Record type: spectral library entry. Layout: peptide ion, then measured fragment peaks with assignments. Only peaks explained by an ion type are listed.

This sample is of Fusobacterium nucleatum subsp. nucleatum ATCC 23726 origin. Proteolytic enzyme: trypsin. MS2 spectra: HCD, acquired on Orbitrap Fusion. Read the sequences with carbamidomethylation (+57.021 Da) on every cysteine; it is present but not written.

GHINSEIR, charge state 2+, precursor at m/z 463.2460
110.071[164] [imm. H]
158.093[47] [y1-NH3]
167.093[358] [a2]
175.119[204] [y1]
195.088[1000] [b2]
202.083[40] [int(NS)]
228.135[45] [int(IN)]
271.177[60] [y2-NH3]
288.204[289] [y2]
290.162[50] [b3-H2O]
308.173[80] [b3]
434.736[45] [y7 2+]
504.279[62] [y4]
601.297[90] [y5-NH3]
618.323[412] [y5]
731.407[520] [y6]
Confidence: 0.99

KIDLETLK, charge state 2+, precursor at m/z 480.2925
129.102[1000] [y1-H2O]
130.086[270] [y1-NH3]
147.113[402] [y1]
242.187[59] [b2]
260.198[134] [y2]
358.161[98] [int(DLE)]
361.245[186] [y3]
459.210[132] [int(DLET)]
490.288[66] [y4]
603.372[140] [y5]
718.400[301] [y6]
831.484[194] [y7]
Confidence: 0.99

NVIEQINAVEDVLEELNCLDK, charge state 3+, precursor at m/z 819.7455
186.124[1000] [a2]
214.119[733] [b2]
215.139[220] [int(IE-CO)]
228.135[182] [int(IN)]
243.134[362] [int(IE)]
245.077[192] [int(ED)]
258.109[130] [int(EQ)]
259.093[123] [int(EE)]
262.140[360] [y2]
275.082[190] [int(NC)]
285.156[118] [int(NAV)]
327.204[370] [b3]
344.146[240] [int(VED)]
371.194[336] [int(IEQ)]
372.177[145] [int(LEE)]
375.225[221] [y3]
388.166[176] [int(LNC)]
389.150[126] [int(CLD)]
456.246[170] [b4]
535.256[460] [y4]
584.306[310] [b5]
632.273[129] [y5-NH3]
649.299[674] [y5]
697.390[320] [b6]
762.384[478] [y6]
811.433[148] [b7]
865.445[161] [b8-NH3]
873.416[123] [y7-H2O]
882.471[532] [b8]
891.427[557] [y7]
981.539[153] [b9]
1002.459[162] [y8-H2O]
1020.469[721] [y8]
1133.553[556] [y9]
1476.693[119] [y12]
1477.694[122] [y12 13C]
Confidence: 0.99